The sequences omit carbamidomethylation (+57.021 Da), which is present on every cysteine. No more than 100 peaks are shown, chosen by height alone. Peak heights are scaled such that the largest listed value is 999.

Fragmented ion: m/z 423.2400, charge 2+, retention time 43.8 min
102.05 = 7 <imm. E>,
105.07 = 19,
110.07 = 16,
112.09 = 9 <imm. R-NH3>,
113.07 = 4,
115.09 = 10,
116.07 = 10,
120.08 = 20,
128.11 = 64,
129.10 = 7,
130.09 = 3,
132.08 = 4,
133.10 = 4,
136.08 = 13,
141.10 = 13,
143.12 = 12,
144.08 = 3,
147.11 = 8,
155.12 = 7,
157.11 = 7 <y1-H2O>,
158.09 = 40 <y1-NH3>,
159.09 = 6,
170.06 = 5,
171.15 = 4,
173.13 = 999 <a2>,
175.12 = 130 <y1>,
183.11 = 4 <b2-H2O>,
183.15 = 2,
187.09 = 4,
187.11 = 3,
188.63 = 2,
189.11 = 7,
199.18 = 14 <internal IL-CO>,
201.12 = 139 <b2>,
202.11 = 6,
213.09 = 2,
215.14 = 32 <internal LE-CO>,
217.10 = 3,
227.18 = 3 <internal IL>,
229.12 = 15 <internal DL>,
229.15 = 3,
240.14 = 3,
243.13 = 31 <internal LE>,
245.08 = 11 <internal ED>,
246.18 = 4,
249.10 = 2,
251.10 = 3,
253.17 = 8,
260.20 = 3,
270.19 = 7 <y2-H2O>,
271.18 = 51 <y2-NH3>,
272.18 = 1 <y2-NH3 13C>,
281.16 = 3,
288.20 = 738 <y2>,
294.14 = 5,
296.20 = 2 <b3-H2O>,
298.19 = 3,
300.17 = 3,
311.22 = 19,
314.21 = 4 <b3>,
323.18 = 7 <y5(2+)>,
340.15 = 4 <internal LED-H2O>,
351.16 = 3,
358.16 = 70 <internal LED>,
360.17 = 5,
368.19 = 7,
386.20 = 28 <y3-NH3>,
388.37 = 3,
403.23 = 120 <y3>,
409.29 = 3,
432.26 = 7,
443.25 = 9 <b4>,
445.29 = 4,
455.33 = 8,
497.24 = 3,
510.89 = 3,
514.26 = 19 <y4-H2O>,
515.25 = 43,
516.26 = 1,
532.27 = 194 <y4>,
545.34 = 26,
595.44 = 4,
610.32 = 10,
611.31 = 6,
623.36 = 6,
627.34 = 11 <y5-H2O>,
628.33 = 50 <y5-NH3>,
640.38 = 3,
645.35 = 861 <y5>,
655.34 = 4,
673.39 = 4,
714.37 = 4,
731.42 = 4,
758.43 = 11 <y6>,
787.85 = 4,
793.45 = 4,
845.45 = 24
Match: SILEDLR (prob. 0.90); SIIEDLR (prob. 0.10)
Mods: none
Formula: C36H64N10O13
Theoretical neutral mass: 844.4654 Da
Matched intensity: 88%
Backbone bonds with an ion: 6 of 6
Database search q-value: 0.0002
Residues whose order the peaks leave open: none

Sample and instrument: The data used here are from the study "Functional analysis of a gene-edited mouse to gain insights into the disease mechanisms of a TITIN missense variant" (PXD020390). Species of origin: Mus musculus. Conditions of this sample: material: heart. Protein cleavage by trypsin. Instrument = Q Exactive.